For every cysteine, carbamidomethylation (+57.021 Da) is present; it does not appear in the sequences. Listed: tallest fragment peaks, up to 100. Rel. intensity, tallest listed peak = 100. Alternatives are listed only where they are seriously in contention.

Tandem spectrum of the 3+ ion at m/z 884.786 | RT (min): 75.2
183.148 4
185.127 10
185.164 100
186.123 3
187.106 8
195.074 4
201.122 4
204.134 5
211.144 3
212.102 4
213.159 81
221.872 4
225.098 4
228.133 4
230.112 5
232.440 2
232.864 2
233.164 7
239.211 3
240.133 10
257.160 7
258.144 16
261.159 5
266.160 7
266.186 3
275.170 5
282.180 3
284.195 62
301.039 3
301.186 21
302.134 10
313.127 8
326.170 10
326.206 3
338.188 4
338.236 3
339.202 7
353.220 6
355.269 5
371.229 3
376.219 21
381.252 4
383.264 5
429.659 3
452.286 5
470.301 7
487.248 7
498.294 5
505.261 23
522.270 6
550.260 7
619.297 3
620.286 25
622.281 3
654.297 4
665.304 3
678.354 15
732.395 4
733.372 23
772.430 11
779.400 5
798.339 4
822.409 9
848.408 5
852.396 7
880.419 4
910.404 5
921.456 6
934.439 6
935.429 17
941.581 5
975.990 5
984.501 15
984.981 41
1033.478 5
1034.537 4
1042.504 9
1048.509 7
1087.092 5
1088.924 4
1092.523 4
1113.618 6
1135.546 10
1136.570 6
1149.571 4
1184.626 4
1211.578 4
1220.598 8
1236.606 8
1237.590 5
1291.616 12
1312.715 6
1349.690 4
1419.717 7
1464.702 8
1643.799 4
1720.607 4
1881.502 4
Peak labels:
y2 +QK 275.17
y3 +T 376.22
y4 +E 505.26
y5 +N(+0.98) 620.29
y6 +I 733.37
y7 +D 848.41
y8 +S 935.43
y9 +I 1048.51
y11 +GW 1291.62
y12 +K 1419.72
y14 +SH 1643.80
y14^2 822.41
y17^2 +PLD 984.98
y18^2 +D 1042.50
y20^2 +SV 1135.55
y22^2 +AV 1220.60
b2 +VI 213.16
b3 +A 284.20
b4 +V 383.26
b5 +S 470.30
y2-H2O 257.16
y2-NH3 258.14
y4-H2O 487.25
y5-NH3^2 302.13
y17-H2O^2 975.99
y18-H2O^2 1033.48
y22-H2O^2 1211.58
b3-H2O 266.19
b5-H2O 452.29
a2 185.16
a4 355.27
int. PL-CO 183.15
int. IA 185.13
int. KG 186.12
int. VS 187.11
int. IS 201.12
int. PL 211.14
int. TQ-H2O 212.10
int. SH 225.10
int. TQ 230.11
int. HK 266.16
int. DPL 326.17
int. IAVS 371.23
int. PLDSH 550.26
int. PLDSHK 678.35
Proposed peptide: VIAVSVDPLDSHKGWISDIN(+0.98)ETQK 0.99
Monoisotopic mass: 2651.3443 Da
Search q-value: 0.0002
Protein match: Peroxiredoxin (bcp3, A0A0K2GCR5)
Observed mass: 2651.336 Da

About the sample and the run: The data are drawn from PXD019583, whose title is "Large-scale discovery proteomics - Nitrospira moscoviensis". The biological material was derived from Nitrospira moscoviensis. Sample conditions: run type: fraction series; strain: M-1; genome: NZ_CP011801.1; material: cells; medium: NOB mineral salts medium with nitrite; setting: membrane bioreactor, steady state; extract: soluble protein fraction, high pH reversed-phase fractionated; fraction: high pH fraction 6. Digestion was done with trypsin. The instrument in this experiment was Q Exactive.